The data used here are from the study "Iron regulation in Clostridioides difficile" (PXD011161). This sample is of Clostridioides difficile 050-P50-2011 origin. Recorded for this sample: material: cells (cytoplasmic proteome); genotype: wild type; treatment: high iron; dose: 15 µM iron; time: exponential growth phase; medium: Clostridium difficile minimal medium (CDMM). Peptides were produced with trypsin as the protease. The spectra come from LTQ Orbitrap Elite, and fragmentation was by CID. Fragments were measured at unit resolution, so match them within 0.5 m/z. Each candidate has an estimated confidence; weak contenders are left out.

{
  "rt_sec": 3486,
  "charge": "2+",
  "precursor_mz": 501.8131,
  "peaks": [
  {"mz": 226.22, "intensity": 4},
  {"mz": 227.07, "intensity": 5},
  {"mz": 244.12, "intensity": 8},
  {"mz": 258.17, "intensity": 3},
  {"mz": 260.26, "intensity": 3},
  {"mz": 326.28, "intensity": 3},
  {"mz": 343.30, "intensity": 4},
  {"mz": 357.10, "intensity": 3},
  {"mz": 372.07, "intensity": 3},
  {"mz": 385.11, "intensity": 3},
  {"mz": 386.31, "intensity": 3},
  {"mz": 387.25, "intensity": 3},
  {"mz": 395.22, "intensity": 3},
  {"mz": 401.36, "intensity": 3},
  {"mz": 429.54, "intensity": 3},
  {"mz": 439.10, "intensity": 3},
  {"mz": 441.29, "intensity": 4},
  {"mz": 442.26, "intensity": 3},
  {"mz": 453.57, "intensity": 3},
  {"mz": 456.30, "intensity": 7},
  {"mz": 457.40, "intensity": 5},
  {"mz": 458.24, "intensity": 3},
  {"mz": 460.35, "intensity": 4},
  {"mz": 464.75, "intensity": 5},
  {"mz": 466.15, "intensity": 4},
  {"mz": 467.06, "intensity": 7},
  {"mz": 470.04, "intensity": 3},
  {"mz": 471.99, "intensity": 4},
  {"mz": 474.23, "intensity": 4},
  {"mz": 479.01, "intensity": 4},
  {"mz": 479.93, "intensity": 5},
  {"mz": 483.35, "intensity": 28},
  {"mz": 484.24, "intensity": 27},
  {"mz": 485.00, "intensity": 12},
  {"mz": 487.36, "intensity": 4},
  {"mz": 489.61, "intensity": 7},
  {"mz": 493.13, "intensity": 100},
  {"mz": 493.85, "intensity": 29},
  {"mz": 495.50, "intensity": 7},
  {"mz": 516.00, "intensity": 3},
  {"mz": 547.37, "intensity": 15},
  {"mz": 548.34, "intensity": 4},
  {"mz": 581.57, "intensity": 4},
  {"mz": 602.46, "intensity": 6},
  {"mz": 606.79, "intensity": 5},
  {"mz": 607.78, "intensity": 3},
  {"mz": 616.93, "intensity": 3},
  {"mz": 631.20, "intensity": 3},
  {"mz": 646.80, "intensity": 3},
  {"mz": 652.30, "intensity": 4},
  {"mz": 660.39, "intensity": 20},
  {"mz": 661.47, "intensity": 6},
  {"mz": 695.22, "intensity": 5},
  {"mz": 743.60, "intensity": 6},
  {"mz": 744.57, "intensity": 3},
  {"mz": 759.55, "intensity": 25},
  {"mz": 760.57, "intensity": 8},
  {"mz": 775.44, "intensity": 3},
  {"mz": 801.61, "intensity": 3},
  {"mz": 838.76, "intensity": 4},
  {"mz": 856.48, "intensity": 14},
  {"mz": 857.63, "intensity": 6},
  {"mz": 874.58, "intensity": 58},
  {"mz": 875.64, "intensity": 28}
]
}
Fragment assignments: 260.26 -> y2+ +LK, 460.35 -> y4+ +SL, 547.37 -> y5+ +S, 660.39 -> y6+ +L, 759.55 -> y7+ +V, 874.58 -> y8+ +D, 244.12 -> b2+ +KD, 343.30 -> b3+ +V, 456.30 -> b4+ +L, 856.48 -> b8+, 226.22 -> b2-H2O+, 227.07 -> b2-NH3+, 326.28 -> b3-NH3+, 493.13 -> p-H2O++, 548.34 -> y5+ 13C, 661.47 -> y6+ 13C, 760.57 -> y7+ 13C, 857.63 -> b8+ 13C, 875.64 -> y8+ 13C
Best hit: KDVLSSLLK
Conf.: 99%
Modifications: none | Molecular formula: C45H83N11O14 | Monoisotopic mass: 1001.6121 Da | Precursor mass error: -0.4 ppm | Backbone bonds with an ion: 7 of 8 | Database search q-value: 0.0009 | Precursor neutral mass: 1001.612 Da | Residues the ladder does not order: S6-L7